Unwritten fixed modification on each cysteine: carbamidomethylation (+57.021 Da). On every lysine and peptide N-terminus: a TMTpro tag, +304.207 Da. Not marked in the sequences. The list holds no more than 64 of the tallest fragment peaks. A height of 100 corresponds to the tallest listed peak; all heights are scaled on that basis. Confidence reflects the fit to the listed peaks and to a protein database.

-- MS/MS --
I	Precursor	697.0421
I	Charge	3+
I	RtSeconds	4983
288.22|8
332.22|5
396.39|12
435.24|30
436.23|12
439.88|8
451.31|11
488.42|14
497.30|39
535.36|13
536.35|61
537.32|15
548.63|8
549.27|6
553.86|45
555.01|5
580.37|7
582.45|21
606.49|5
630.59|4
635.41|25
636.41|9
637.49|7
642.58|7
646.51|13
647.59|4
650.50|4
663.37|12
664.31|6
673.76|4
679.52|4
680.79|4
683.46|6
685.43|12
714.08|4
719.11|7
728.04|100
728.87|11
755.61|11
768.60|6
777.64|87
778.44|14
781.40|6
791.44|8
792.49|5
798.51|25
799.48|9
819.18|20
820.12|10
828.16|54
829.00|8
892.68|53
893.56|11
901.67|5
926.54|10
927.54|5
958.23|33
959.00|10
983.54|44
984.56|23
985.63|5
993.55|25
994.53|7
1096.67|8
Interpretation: MVQQSDLGQYVTFLR (confidence 0.99)
Modified residues: only the fixed ones; Calculated monoisotopic mass: 2088.0999 Da; Precursor error: +2.2 ppm; Share of listed intensity explained: 80%; Species: Homo sapiens; Stretches of unproven order: M1-V2
Ion assignments:
ion	m/z
b(10)++	728.04
b(11)++	777.64
y(4)	536.35
b(12)++	828.16
b(13)-H2O++	892.68
b(7)++	553.86
y(8)	983.54
b(6)++	497.30
b(14)++	958.23
y(3)	435.24
y(5)	635.41
y(6)	798.51
b(6)	993.55
y(8) M+1	984.56
b(8)++	582.45
b(12)-H2O++ or y(14)-NH3++	819.18
y(4) M+1	537.32
b(2)	535.36
b(9)++	646.51
b(3)	663.37
b(4)++	396.39
y(7)	926.54
y(6) M+1	799.48
y(5) M+1	636.41
b(4)	791.44
y(2)	288.22
b(5)++	439.88
y(9)	1096.67
b(6) M+1	994.53
b(11)-H2O++	768.60
b(3) M+1	664.31
y(6)-NH3	781.40
b(4) M+1	792.49
y(7) M+1	927.54
b(13)++	901.67
y(10)++	606.49
y(12)++	714.08

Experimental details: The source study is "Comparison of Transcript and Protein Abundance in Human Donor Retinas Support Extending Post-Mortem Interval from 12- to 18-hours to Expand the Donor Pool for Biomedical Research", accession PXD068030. The origin of the sample is Homo sapiens. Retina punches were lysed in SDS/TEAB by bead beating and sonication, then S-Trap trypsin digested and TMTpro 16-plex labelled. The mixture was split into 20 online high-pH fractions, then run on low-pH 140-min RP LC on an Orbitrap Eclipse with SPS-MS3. Conditions of this sample: material: retina (macular punch inferior to fovea); mixed in multiplex: post-mortem interval 12 h and 18 h, 7 donors; fraction: high pH fraction 30% acetonitrile. The proteins had been digested by trypsin. Instrument: Orbitrap Eclipse (fragmentation by CID). Fragment masses are of low resolution, good to about 0.5 m/z.